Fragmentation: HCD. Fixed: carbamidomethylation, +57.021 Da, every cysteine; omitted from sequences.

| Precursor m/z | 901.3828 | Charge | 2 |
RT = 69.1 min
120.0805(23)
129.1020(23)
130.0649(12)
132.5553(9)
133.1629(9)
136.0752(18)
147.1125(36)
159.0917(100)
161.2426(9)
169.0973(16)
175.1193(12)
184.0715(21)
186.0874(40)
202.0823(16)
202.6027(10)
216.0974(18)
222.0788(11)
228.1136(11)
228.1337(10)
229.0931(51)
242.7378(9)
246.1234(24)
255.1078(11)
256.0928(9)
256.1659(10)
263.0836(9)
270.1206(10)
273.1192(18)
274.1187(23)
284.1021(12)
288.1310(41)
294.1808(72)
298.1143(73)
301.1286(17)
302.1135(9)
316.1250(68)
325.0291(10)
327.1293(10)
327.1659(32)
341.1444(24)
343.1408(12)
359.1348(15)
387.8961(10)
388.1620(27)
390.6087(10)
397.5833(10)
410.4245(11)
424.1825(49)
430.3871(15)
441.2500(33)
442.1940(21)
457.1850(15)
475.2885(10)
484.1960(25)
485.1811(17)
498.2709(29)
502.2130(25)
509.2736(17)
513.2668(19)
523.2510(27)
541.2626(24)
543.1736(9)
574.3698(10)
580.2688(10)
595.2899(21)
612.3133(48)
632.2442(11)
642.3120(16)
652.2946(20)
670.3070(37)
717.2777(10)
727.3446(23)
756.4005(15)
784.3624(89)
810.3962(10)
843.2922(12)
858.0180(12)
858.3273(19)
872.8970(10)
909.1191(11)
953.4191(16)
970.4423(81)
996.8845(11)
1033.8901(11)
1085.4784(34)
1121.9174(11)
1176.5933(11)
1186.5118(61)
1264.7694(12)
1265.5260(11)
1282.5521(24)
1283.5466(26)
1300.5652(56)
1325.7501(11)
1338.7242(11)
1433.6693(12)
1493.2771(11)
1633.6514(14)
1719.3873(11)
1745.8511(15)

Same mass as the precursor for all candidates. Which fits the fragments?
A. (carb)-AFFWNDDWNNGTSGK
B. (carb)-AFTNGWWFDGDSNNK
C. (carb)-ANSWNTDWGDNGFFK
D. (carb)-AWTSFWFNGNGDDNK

C

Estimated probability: 0.99
Peaks accounted for:
ion	m/z
Imm-F	120.0805
y1-H2O	129.1020
y1	147.1125
Imm-W	159.0917
int. NS-H2O	184.0715
int. NS	202.0823
int. NT	216.0974
b2	229.0931
int. SW-CO	246.1234
int. SW	274.1187
a3	288.1310
y2	294.1808
b3-H2O	298.1143
int. WN	301.1286
int. DW	302.1135
b3	316.1250
int. DWG	359.1348
int. NSW	388.1620
y3	441.2500
b4-H2O	484.1960
b4-NH3	485.1811
y4	498.2709
y5-NH3	595.2899
y5	612.3133
y6	727.3446
y7	784.3624
y8-NH3	953.4191
y8	970.4423
y9	1085.4784
y10	1186.5118
y11-H2O	1282.5521
y11-H2O 13C	1283.5466
y11	1300.5652